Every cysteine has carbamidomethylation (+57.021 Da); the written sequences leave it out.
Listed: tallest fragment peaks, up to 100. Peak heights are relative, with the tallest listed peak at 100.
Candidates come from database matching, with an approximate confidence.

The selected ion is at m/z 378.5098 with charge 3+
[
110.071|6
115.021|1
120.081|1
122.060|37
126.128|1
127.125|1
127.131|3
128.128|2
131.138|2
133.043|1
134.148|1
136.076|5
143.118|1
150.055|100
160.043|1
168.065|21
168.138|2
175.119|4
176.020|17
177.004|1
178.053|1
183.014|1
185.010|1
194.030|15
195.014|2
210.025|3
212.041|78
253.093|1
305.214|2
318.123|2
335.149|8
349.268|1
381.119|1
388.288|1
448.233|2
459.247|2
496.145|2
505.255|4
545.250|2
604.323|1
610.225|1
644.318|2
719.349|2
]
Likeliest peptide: NYHDVGICR (90%)
Modifications: only the fixed ones
Theoretical neutral mass: 1132.5084 Da
Matched intensity: 10%
Source protein: Succinate dehydrogenase [ubiquinone] cytochrome b small subunit, mitochondrial (Sdhd, Q9CXV1)
Protein positions: 143-151
Termini: one end was not made by the enzyme
Peak labels: y1 at 175.119, y2 at 335.149, y3 at 448.233, y4 at 505.255, y5 at 604.323, y6 at 719.349, y2-NH3 at 318.123, Imm-H at 110.071, Imm-C(cam) at 133.043, Imm-Y at 136.076

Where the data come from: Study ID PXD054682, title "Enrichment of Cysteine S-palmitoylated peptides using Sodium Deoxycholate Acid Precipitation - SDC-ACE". Species listed for the study: Acyrthosiphon pisum and Mus musculus. Experimental condition: material: tissue membrane protein fraction (pooled TMT mix of six tissues); tmt channels: kidney, heart, brain, liver, brown adipose tissue, white adipose tissue (2 replicates each), tissue mixture; extract: SDC-ACE enriched de-palmitoylated peptides; method: TMTpro labelling, high pH RP fractionation, Orbitrap Exploris 480, HCD; fraction: high pH fraction 01. Protein cleavage by trypsin. Ion dissociation was performed by HCD.